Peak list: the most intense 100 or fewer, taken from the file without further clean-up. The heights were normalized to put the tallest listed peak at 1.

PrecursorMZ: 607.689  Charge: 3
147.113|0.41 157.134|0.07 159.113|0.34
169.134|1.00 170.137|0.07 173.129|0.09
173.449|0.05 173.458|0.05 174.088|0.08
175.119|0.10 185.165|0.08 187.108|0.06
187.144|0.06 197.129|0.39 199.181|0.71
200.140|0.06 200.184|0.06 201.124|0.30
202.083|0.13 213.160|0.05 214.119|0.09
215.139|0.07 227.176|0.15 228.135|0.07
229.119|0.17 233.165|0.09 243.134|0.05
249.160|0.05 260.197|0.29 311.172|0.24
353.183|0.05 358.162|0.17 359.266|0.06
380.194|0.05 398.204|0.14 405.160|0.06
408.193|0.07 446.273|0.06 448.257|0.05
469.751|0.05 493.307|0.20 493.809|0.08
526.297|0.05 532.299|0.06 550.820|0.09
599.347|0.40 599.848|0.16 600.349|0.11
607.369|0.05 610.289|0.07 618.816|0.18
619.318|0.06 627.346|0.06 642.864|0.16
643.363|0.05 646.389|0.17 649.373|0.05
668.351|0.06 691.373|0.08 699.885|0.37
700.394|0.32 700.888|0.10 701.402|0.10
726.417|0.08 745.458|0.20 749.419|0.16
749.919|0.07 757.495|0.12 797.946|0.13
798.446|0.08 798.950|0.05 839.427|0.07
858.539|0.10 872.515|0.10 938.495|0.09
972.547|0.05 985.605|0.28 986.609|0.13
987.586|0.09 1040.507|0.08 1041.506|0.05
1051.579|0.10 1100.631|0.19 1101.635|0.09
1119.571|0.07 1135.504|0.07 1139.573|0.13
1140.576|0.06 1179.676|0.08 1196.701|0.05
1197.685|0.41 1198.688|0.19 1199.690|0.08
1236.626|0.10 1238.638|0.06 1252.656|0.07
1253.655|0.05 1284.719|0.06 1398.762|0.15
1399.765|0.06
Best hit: IIPVNSPN(+0.98)IDRIEVLK
Chance of being right: 0.99
Modifications: deamidation on N8
Chemical formula: C82H141N21O25
Theoretical neutral mass: 1820.0407 Da
Cleavages seen: 12 of 15
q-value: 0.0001
Taxon: Fusobacterium nucleatum
Neutral mass: 1820.045 Da
Annotated peaks: 147.113 y1, 260.197 y2, 359.266 y3, 757.495 y6, 872.515 y7, 985.605 y8, 493.307 y8^2+, 1100.631 y9, 550.820 y9^2+, 1197.685 y10, 599.347 y10^2+, 1284.719 y11, 642.864 y11^2+, 1398.762 y12, 699.885 y12^2+, 749.419 y13^2+, 797.946 y14^2+, 532.299 y14^3+, 227.176 b2, 1179.676 y10-H2O, 691.373 y12-NH3^2+, 199.181 a2, 311.172 int(PVN), 398.204 int(PVNS), 610.289 int(PVNSPN(+0.98)), 200.184 a2 iso1, 493.809 y8^2+ iso1, 599.848 y10^2+ iso1, 600.349 y10^2+ iso2, 643.363 y11^2+ iso1, 749.919 y13^2+ iso1, 798.446 y14^2+ iso1, 798.950 y14^2+ iso2, 986.609 y8 iso1, 1101.635 y9 iso1, 1198.688 y10 iso1, 1199.690 y10 iso2, 1399.765 y12 iso1

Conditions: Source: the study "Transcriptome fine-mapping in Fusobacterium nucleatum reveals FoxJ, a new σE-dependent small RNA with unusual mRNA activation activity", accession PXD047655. The biological source of the sample is Fusobacterium nucleatum subsp. nucleatum ATCC 23726. The sample: strain: ATCC 23726; material: cells; genome: NZ_CP028109.1. Peptides were generated by digestion with trypsin. Recorded with HCD fragmentation (instrument: Orbitrap Fusion).